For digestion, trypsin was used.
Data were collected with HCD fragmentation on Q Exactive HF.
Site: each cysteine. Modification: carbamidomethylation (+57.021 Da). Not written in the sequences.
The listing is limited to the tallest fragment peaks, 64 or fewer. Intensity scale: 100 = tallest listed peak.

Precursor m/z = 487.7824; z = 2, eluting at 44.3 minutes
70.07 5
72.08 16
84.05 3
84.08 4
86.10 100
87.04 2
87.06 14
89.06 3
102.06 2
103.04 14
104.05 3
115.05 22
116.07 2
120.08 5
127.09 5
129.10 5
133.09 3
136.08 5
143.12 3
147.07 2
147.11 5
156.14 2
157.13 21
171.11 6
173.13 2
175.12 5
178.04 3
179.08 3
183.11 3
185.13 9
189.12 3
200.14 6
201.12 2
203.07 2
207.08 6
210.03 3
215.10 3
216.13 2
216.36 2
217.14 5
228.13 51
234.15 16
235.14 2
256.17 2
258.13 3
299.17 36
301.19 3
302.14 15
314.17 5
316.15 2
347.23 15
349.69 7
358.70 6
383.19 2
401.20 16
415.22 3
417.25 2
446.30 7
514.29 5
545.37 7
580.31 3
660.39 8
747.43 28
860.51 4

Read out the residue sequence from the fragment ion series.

The 2+ precursor ion, m/z 487.7824, has neutral mass 973.550 Da.

The y series goes from the C-terminus, and its starting value is water plus a proton (19.018):
y1 147.11: +128.09 = K
y2 234.15: +87.04 = S
y3 347.23: +113.08 = L/I
y4 446.30: +99.07 = V
y5 545.37: +99.07 = V
y6 660.39: +115.02 = D
y7 747.43: +87.04 = S
y8 860.51: +113.08 = L/I
Last y -> MH+ (whole peptide): 114.05 = a gap consistent with N, or G + G

Start at 1.007 (a proton) and follow the b series from the N-terminus:
b? 115.05: +114.04 = a gap consistent with N, or G + G
b? 228.13: +113.08 = L/I

Result: (114.04 Da)LSDVVLSK, incomplete where a mass is shown. L = Leu or Ile.

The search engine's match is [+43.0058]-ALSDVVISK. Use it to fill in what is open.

[+43.0058]-A weighs 114.043, for the gap of 114.04.
Total: 973.544 Da calculated, 973.550 Da from the precursor.

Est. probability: 85%
Annotated peaks:
immonium V	72.08
immonium K-NH3	84.08
immonium L/I	86.10
a1	87.06
b1	115.05
y1-H2O	129.10
y1	147.11
int. LS-CO	173.13
int. LS-H2O	183.11
a2	200.14
int. LS	201.12
int. SD	203.07
int. DV	215.10
y2-H2O	216.13
b2	228.13
y2	234.15
int. SDV	302.14
int. DVV	314.17
int. LSD	316.15
y3	347.23
int. SDVV	401.20
int. LSDV	415.22
y4	446.30
y5	545.37
y6	660.39
y7	747.43
y8	860.51